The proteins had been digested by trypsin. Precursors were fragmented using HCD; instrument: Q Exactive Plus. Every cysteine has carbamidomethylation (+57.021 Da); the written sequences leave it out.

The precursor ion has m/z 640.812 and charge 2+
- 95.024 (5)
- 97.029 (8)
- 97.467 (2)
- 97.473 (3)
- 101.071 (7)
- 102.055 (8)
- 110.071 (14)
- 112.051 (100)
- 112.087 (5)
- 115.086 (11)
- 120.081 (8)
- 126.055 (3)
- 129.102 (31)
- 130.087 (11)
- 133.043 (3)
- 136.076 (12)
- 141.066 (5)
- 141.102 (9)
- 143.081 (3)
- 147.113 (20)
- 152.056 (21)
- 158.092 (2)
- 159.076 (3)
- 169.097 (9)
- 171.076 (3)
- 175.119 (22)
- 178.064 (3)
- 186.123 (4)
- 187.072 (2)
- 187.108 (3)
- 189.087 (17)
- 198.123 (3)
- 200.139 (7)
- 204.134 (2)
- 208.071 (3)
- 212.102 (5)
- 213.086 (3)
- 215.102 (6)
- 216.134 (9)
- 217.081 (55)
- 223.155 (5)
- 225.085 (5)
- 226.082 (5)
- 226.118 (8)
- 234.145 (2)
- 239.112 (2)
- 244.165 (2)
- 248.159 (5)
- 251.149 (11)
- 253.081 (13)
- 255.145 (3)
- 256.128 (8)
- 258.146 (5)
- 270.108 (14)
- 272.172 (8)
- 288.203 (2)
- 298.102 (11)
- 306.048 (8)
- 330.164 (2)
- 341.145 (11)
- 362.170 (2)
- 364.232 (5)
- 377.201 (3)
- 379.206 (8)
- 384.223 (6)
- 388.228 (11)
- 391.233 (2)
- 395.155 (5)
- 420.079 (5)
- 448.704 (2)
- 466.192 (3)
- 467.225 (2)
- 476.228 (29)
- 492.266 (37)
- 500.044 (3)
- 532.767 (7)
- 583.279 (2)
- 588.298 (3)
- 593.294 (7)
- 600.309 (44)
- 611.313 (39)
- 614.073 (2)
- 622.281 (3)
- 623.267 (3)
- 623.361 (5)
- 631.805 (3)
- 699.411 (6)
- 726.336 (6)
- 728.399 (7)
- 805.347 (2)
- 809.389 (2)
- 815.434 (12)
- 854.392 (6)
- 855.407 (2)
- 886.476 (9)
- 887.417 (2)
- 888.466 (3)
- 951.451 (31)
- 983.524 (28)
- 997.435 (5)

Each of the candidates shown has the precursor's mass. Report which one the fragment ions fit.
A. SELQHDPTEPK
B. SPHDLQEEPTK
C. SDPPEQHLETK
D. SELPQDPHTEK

D fits best.

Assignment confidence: very strong
What each peak is: 101.071 imm Q; 102.055 imm E; 110.071 imm H; 129.102 y1-H2O; 130.087 y1-NH3; 147.113 y1; 189.087 a2; 217.081 b2; 258.146 y2-H2O; 330.164 b3; 341.145 internal-PQD; 377.201 y3; 467.225 y8-H2O²⁺; 476.228 y8²⁺; 532.767 y9²⁺; 593.294 y5-H2O; 611.313 y5; 631.805 parent-H2O²⁺; 726.336 y6; 854.392 y7; 951.451 y8